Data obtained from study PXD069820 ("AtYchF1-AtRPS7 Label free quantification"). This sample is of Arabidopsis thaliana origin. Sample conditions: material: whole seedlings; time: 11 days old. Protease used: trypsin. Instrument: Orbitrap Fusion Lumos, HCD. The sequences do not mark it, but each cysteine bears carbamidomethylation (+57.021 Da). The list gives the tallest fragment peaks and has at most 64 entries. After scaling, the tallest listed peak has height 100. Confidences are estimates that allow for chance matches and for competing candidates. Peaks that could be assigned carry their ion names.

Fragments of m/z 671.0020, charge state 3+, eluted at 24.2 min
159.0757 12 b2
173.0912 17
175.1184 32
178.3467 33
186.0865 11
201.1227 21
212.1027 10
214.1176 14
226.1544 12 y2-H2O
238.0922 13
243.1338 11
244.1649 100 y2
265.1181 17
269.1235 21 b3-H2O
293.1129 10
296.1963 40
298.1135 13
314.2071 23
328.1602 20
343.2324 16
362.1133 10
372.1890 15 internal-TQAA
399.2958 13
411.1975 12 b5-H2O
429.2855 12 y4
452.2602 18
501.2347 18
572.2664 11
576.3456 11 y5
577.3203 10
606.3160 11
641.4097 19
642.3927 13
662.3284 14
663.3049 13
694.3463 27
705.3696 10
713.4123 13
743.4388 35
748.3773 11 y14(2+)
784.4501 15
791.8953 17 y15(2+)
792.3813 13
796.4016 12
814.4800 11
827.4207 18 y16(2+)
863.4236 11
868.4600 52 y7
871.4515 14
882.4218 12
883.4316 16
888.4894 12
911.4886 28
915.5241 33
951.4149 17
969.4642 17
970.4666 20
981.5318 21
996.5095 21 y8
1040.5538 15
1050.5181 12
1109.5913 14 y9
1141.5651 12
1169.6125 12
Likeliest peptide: GTQAASSGGNALQYEFGKPK
Confidence in the match: almost certain, 99%
Next best: n/a
PTMs: none; Molecular formula: C87H135N25O30; Error: +1.7 ppm; Explained intensity: 28%; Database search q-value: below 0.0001; Residues whose order the peaks leave open: G1-T2, Q3-A4, S7-A11, Y14-E15, G17-K18, P19-K20